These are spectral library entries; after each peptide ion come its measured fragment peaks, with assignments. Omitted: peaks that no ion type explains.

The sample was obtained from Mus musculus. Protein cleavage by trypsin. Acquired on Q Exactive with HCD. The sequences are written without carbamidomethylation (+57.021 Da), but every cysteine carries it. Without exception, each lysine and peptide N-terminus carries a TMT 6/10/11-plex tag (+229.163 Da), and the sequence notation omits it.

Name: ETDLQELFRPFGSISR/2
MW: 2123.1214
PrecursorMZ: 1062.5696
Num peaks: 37
112.087 11 imm(R-NH3)
120.081 21 imm(F)
158.093 8 y1-NH3
175.119 34 y1
230.170 75 intact tag
245.127 4 y2-NH3
258.109 4 internal QE
262.151 4 y2
302.151 4 internal PFG
331.218 20 a1
359.213 31 b1
371.193 4 internal LQE
432.266 4 a2
460.261 9 b2
519.291 8 y5
557.280 3 b3-H2O
575.288 100 b3
590.338 4 y10++
688.373 14 b4
745.399 4 y7-H2O
763.410 35 y7
775.429 55 y13++
816.430 10 b5
832.942 4 y14++
875.459 4 b13++
883.462 15 y15++
917.475 8 a6
945.471 26 b6
1040.547 4 b7-H2O
1049.555 9 y9-NH3
1053.562 13 precursor-H2O++
1054.060 35 precursor-NH3++
1058.556 7 b7
1162.646 4 y10-NH3
1179.664 4 y10
1205.621 4 b8
1532.830 7 y13-NH3
Estimated probability: 99%

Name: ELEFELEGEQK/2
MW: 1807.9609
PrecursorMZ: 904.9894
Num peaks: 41
102.056 1 imm(E)
120.081 2 imm(F)
187.072 3 internal EG
230.171 100 intact tag
243.134 1 internal LE
331.218 37 a1
359.213 63 b1
376.276 33 y1
390.202 2 internal LEF
444.302 11 a2
472.298 30 b2
486.325 3 y2-H2O
487.307 7 y2-NH3
504.335 26 y2
573.347 12 a3
601.340 49 b3
615.368 1 y3-H2O
633.377 5 y3
690.399 35 y4
720.414 8 a4
748.408 15 b4
801.432 4 y5-H2O
819.442 13 y5
849.455 7 a5
859.443 1 b5-H2O
877.451 35 b5
895.982 4 precursor-H2O++
896.483 7 precursor-NH3++
932.527 17 y6
962.540 2 a6
990.536 13 b6
1043.554 3 y7-H2O
1061.566 4 y7
1119.582 10 b7
1176.594 2 b8
1208.637 8 y8
1305.641 6 b9
1337.676 4 y9
1433.705 2 b10
1450.754 1 y10
1451.751 2 y10 13C
Estimated probability: 99%

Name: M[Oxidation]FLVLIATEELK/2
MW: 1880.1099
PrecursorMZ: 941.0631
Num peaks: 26
120.081 8 imm(F)
230.170 100 intact tag
376.275 69 y1
377.205 11 b1
460.275 46 b2-CH4SO
489.360 54 y2
496.279 5 a2
524.272 15 b2
573.359 66 b3-CH4SO
600.390 5 y3-H2O
609.361 3 a3
618.402 22 y3
637.358 15 b3
672.427 68 b4-CH4SO
736.424 10 b4
747.446 9 y4
785.512 45 b5-CH4SO
848.492 18 y5
898.595 20 b6-CH4SO
909.062 32 precursor-CH4SO++
919.530 31 y6
969.634 8 b7-CH4SO
1032.611 18 y7
1145.699 19 y8
1244.767 9 y9
1504.910 5 y11
Estimated probability: 99%